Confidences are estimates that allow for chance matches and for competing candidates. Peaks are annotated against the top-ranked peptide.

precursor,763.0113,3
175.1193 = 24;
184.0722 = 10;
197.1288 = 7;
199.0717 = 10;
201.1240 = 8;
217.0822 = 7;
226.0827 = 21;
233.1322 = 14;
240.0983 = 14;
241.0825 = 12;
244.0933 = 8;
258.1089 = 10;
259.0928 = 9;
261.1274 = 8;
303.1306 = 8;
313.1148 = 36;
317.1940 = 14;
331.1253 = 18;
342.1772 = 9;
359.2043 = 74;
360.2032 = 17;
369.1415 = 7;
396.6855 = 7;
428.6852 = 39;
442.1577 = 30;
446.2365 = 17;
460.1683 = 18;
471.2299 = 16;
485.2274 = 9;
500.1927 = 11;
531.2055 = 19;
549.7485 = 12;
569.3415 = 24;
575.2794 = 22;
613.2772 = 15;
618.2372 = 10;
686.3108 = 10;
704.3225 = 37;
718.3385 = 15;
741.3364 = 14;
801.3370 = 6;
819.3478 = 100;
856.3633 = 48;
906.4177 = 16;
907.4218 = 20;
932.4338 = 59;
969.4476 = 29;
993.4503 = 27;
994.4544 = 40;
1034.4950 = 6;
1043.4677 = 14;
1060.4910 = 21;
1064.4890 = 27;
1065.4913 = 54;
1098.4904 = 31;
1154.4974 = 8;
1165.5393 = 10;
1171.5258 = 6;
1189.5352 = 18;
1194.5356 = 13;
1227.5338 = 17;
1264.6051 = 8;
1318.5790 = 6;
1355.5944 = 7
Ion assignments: y1 +R 175.1193 | y3 +AA 317.1940 | y4 +E 446.2365 | y5 +E 575.2794 | y6 +E 704.3225 | y7 +D 819.3478 | y8 +L 932.4338 | y9 +Q 1060.4910 | y10 +E 1189.5352 | y11 +E 1318.5790 | b4 500.1927 | b5 +I 613.2772 | b6 +Q 741.3364 | b7 +D 856.3633 | b7^2 428.6852 | b8 +L 969.4476 | b8^2 485.2274 | b9 +E 1098.4904 | b9^2 549.7485 | b10 +E 1227.5338 | b11 +Q 1355.5944 | y6-H2O 686.3108 | y7-H2O 801.3370 | y9-NH3 1043.4677 | y10-H2O 1171.5258 | b9-CH4SO 1034.4950 | internal EQ-H2O 240.0983 | internal EE-H2O 241.0825 | internal QD 244.0933 | internal EQ 258.1089 | internal EE 259.0928
Sequence: M[+15.9949]QSHIQDLEEQLDEEEAAR
Estimated probability: 0.99
Also possible: nothing close
Theoretical neutral mass: 2286.0070 Da
Precursor mass error: +2.2 ppm
Share of listed intensity explained: 51%
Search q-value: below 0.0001
Source protein: Myosin-10 isoform X1 (myh10, A0A8M3BA62)
Residues: 989-1007
Protein's organism: Danio rerio

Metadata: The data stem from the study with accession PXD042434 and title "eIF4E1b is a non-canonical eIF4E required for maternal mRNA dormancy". The specimen is from Danio rerio. The study asks how the germline-specific cap-binding protein eIF4E1b stores and represses maternal mRNAs in zebrafish. Interaction partners were identified by anti-GFP immunoprecipitation with mass spectrometry from oocytes and embryos expressing GFP-tagged eIF4E1b or eIF4E1c, with wild-type lysates as bead controls. TMT proteomics of embryo stages and proteomics of mutant gonads were also performed. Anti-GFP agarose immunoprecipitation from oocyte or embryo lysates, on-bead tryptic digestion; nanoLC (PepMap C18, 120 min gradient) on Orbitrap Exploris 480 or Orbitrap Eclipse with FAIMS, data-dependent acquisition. Protease used: trypsin. Ion dissociation was performed by HCD.